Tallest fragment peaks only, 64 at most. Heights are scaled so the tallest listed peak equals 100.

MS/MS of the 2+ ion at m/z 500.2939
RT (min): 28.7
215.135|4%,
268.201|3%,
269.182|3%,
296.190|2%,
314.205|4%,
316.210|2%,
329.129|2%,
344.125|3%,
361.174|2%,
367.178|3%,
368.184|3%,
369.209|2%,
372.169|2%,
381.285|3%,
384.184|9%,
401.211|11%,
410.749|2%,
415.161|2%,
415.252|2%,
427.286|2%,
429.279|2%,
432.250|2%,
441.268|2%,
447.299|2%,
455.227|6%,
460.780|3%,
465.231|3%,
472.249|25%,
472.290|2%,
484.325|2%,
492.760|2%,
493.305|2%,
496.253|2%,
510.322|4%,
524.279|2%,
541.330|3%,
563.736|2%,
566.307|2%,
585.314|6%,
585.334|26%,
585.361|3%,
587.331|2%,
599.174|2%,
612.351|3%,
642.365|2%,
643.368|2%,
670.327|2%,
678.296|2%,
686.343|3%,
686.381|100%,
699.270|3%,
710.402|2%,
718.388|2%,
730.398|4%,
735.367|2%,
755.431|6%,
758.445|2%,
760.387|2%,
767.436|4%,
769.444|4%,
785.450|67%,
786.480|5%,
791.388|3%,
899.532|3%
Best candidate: TLVTLAPER
Reliability: 0.99
Mods: none; Chemical formula: C44H78N12O14; Monoisotopic mass: 998.5760 Da; Precursor mass error: -2.8 ppm; Matched intensity: 67%; Backbone bonds with an ion: 5 of 8; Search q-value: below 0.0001; Taxon: Caulobacter vibrioides
Peaks accounted for:
215.135|4% b2,
268.201|3% ?,
269.182|3% ?,
296.190|2% ?,
314.205|4% b3,
316.210|2% ?,
329.129|2% ?,
344.125|3% ?,
361.174|2% ?,
367.178|3% ?,
368.184|3% ?,
369.209|2% ?,
372.169|2% ?,
381.285|3% ?,
384.184|9% y3-NH3,
401.211|11% y3,
410.749|2% ?,
415.161|2% ?,
415.252|2% b4,
427.286|2% LVTL internal,
429.279|2% ?,
432.250|2% ?,
441.268|2% ?,
447.299|2% ?,
455.227|6% y4-NH3,
460.780|3% ?,
465.231|3% ?,
472.249|25% y4,
472.290|2% ?,
484.325|2% ?,
492.760|2% ?,
493.305|2% ?,
496.253|2% ?,
510.322|4% b5-H2O,
524.279|2% ?,
541.330|3% ?,
563.736|2% ?,
566.307|2% ?,
585.314|6% ?,
585.334|26% y5,
585.361|3% ?,
587.331|2% ?,
599.174|2% ?,
612.351|3% ?,
642.365|2% ?,
643.368|2% ?,
670.327|2% ?,
678.296|2% ?,
686.343|3% ?,
686.381|100% y6,
699.270|3% ?,
710.402|2% ?,
718.388|2% ?,
730.398|4% ?,
735.367|2% ?,
755.431|6% ?,
758.445|2% ?,
760.387|2% ?,
767.436|4% y7-H2O,
769.444|4% ?,
785.450|67% y7,
786.480|5% ?,
791.388|3% ?,
899.532|3% ?

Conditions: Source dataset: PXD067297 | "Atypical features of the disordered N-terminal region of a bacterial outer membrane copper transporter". The sample was obtained from Caulobacter vibrioides NA1000. Conditions of this sample: strain: NA1000; medium: PYE. The peptides result from digestion with trypsin. The instrument was timsTOF Pro.